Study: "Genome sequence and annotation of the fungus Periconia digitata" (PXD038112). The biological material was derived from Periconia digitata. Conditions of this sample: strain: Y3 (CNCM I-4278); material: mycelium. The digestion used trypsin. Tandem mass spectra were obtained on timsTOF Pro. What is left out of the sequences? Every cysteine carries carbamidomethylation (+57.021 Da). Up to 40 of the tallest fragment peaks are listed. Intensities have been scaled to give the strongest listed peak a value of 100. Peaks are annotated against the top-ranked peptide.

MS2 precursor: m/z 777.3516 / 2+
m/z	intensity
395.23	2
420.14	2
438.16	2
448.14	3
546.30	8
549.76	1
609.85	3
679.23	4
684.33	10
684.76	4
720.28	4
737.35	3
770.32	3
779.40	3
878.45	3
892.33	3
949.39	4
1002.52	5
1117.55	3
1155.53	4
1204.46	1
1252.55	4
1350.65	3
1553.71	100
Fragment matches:
546.30  y4
1002.52  y8
1117.55  y9 +D
684.33  y11++ +YS
1252.55  b11-H2O
1553.71  precursor
Ranking:
- DAYSDDELVYVHK (good, 90%)
Mods: none; Error: -10.2 ppm; Share of listed intensity explained: 72%; Cleavages seen: 4 of 12; Protein match: DUF3824 domain-containing protein (PDIGIT_LOCUS8536, A0A9W4UGU3)